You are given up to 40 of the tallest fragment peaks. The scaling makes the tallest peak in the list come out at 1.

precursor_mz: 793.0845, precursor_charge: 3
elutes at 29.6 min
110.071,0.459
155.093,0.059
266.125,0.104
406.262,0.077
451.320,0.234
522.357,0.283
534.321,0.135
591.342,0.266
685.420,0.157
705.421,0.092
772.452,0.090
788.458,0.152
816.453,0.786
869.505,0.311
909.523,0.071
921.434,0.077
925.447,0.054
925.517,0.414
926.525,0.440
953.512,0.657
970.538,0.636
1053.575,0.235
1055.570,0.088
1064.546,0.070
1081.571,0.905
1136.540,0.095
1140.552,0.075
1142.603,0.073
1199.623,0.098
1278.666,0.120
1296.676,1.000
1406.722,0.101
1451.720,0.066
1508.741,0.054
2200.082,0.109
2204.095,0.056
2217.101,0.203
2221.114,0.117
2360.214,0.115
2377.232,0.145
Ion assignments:
y1: 451.320
y2: 522.357
y3: 685.420
y4: 772.452
y5: 869.505
y6: 926.525
y7: 1055.570
y8: 1142.603
y9: 1199.623
y10: 1296.676
b1: 406.262
b2: 534.321
b3: 591.342
b5: 816.453
b6: 953.512
b7: 1081.571
b11: 1451.720
b12: 1508.741
y10-H2O: 1278.666
y11-H2O: 1406.722
b7-NH3: 1064.546
a5: 788.458
a6: 925.517
a7: 1053.575
precursor: 2377.232
internal QH: 266.125
immonium H: 110.071
Match: [TMTpro]-TQGPQHQPGSEGPSYAK[TMTpro], confident
Elemental formula: C91[13C]14H163N25[15N]4O33
Theoretical neutral mass: 2376.2319 Da
Error: -0.1 ppm
Share of listed intensity explained: 81%
Cleavages seen: 15 of 16
Observed mass: 2376.232 Da
Order not shown by the fragments: P4-Q5

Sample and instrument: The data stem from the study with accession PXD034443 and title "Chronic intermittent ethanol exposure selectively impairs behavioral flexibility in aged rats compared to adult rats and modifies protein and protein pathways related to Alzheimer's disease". Sample: Rattus norvegicus. Conditions of this sample: material: hippocampus; time: aged (70 weeks old at start); tmt mix: ethanol gavage and water gavage rats; fraction: 22. Protease for the digest: trypsin. MS instrument: Q Exactive HF.